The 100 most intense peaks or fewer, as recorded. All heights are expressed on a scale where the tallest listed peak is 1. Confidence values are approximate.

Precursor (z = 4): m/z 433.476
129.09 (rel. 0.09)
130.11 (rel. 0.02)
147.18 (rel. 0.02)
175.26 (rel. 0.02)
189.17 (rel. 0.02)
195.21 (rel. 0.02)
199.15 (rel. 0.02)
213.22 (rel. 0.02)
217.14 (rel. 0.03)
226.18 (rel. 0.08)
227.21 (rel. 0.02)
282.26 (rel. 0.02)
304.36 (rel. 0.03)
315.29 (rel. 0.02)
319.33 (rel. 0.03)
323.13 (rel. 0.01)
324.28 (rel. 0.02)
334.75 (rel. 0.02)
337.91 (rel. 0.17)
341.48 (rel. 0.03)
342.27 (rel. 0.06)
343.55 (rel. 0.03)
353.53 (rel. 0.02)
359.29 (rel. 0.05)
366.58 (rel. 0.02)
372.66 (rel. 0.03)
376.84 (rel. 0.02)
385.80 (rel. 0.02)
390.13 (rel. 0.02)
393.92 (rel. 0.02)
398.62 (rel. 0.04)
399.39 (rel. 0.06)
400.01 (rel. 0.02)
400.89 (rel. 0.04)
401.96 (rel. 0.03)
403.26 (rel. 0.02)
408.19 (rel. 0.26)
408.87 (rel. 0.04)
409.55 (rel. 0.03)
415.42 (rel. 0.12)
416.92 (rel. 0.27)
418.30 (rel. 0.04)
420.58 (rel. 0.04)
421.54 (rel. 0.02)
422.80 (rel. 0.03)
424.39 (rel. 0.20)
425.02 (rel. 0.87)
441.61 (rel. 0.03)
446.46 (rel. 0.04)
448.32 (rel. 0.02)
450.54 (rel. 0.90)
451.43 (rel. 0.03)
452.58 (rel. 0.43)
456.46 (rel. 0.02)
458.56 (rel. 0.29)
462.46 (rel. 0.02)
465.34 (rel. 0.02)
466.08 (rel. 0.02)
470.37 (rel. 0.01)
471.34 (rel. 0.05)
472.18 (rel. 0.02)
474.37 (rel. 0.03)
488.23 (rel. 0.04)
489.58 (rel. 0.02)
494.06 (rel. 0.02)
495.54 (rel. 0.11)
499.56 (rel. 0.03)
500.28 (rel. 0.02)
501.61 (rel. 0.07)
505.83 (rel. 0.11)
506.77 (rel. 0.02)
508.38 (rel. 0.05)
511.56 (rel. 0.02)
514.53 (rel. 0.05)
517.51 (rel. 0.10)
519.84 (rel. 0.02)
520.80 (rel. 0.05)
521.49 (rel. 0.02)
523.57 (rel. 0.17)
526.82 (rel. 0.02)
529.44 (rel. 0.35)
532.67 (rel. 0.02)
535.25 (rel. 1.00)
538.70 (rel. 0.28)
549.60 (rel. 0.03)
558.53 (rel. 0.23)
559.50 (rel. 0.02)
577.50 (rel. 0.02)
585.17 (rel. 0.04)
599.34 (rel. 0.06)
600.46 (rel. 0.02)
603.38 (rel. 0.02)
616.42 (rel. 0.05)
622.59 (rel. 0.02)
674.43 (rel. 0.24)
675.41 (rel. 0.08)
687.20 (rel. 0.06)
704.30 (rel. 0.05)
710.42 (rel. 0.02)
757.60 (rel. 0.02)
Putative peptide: KTEEKSEPKPEETAK
Confidence in the match: 0.99
Molecular formula: C73H123N19O29 | Theoretical neutral mass: 1729.8734 Da | Share of listed intensity explained: 49% | Order not shown by the fragments: T2-E3, S6-E7, P8-K9, P10-E12, T13-A14
Assignments:
y1-H2O	129.09
y1	147.18
y3	319.33
y6^2+ or y9-H2O^3+	337.91
b3	359.29
b7-NH3^2+ or b7-H2O^2+	408.19
y11^3+	415.42
b7^2+	416.92
y8^2+	450.54
y12^3+	458.56
b4	488.23
b9^2+	529.44
y14^3+	535.25
y10^2+	558.53
b5	616.42
y6	674.43
y6 isotope	675.41

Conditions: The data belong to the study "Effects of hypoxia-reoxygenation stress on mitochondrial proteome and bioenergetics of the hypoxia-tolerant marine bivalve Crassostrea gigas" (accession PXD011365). Organism of origin: Magallana gigas. Experimental condition: material: gill mitochondria. Digestion protease: trypsin. The fragmentation method was CID. Fragment tolerance: 0.5 m/z.